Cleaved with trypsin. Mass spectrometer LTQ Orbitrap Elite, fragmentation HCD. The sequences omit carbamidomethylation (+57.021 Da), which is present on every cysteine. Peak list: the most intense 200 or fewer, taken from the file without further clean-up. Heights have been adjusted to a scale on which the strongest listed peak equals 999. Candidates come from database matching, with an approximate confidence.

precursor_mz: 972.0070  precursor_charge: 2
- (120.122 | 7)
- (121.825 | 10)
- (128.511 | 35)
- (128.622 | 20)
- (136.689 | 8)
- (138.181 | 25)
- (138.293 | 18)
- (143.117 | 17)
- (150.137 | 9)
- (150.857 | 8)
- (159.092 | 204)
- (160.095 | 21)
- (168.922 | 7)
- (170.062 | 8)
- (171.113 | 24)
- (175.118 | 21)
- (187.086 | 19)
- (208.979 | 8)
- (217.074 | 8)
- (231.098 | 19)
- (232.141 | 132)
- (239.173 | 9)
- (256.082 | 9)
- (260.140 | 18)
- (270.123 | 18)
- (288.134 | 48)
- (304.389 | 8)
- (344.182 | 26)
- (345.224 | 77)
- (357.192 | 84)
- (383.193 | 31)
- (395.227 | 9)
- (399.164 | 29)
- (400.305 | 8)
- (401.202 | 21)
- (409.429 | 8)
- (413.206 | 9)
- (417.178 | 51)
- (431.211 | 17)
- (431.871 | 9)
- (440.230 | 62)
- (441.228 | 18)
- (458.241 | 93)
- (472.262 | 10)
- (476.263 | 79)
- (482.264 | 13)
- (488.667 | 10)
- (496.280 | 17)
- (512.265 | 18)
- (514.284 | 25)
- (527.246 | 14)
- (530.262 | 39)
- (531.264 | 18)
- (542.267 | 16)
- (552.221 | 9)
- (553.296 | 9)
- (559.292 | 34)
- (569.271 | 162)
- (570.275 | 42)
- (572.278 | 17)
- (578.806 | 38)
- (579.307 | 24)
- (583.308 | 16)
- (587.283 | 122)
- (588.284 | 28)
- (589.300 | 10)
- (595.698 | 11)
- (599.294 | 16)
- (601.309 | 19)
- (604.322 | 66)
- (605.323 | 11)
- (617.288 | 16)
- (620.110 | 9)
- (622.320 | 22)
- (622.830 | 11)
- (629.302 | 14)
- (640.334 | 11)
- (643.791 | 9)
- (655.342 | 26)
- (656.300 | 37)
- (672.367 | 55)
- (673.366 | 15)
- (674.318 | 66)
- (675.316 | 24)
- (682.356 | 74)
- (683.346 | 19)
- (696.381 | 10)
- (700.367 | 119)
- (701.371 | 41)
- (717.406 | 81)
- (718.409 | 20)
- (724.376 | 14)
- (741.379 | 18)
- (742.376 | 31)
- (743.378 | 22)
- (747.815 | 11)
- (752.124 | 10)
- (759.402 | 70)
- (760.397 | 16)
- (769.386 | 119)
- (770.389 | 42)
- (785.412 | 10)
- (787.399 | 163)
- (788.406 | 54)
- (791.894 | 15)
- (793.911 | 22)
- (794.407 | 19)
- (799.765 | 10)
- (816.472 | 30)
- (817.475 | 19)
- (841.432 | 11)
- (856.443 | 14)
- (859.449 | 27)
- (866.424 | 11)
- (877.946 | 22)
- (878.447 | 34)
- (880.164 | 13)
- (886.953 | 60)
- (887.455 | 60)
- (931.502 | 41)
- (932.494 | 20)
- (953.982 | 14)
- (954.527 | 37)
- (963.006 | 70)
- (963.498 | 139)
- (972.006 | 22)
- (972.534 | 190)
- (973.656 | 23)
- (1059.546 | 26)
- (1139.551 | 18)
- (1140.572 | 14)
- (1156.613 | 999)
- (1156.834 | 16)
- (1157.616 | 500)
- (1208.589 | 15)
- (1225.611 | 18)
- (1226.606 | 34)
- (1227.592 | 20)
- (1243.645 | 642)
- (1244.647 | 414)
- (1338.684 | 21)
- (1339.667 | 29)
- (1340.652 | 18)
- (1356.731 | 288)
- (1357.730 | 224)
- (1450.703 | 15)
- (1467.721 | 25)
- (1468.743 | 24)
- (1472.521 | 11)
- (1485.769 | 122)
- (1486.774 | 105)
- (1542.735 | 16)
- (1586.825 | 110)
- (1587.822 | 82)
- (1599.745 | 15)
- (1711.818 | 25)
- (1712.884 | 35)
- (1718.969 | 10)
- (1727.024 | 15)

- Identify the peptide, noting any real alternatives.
  * GIWTELSPQDVLQMLGR | near certain, 99%

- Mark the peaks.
    175.118 y(1)
  232.141 y(2)
  345.224 y(3)
  476.263 y(4)
  604.322 y(5)
  717.406 y(6)
  816.472 y(7)
  931.502 y(8)
  1156.613 y(10)
  578.806 y(10)++
  1243.645 y(11)
  622.320 y(11)++
  1356.731 y(12)
  1485.769 y(13)
  1586.825 y(14)
  793.911 y(14)++
  886.953 y(15)++
  171.113 b(2)
  357.192 b(3)
  458.241 b(4)
  587.283 b(5)
  700.367 b(6)
  787.399 b(7)
  1226.606 b(11)
  1468.743 y(13)-NH3
  877.946 y(15)-H2O++
  878.447 y(15)-NH3++
  440.230 b(4)-H2O
  569.271 b(5)-H2O
  682.356 b(6)-H2O
  769.386 b(7)-H2O
  1208.589 b(11)-H2O
  1450.703 b(13)-NH3
  143.117 a(2)
  672.367 a(6)
  759.402 a(7)
  963.006 precursor-H2O++
  963.498 precursor-NH3++
  972.006 precursor++
  231.098 internal-TE
  260.140 internal-WT-CO
  270.123 internal-WT-H2O
  288.134 internal-WT
  344.182 internal-TEL
  399.164 internal-WTE-H2O
  417.178 internal-WTE
  431.211 internal-TELS
  530.262 internal-IWTE
  553.296 internal-PQDVL
  159.092 imm(W)
  160.095 imm(W) 13C
  531.264 internal-IWTE 13C
  570.275 b(5)-H2O 13C
  579.307 y(10)++ 13C
  588.284 b(5) 13C
  605.323 y(5) 13C
  673.366 a(6) 13C
  701.371 b(6) 13C
  718.409 y(6) 13C
  770.389 b(7)-H2O 13C
  788.406 b(7) 13C
  794.407 y(14)++ 13C
  817.475 y(7) 13C
  887.455 y(15)++ 13C
  1157.616 y(10) 13C
  1244.647 y(11) 13C
  1357.730 y(12) 13C
  1486.774 y(13) 13C
  1587.822 y(14) 13C

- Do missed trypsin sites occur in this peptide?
  The peptide contains none.

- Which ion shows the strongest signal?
  The ion observed at m/z 1156.613 is y(10). It represents the last 10 residues (PQDVLQMLGR), charge 1+.

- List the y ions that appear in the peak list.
  y1, y2, y3, y4, y5, y6, y7, y8, y10, y11, y12, y13, y14 and y15.

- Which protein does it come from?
  Pre-mRNA-splicing factor brr2 (brr2, Q9UT24), residues 878 to 894.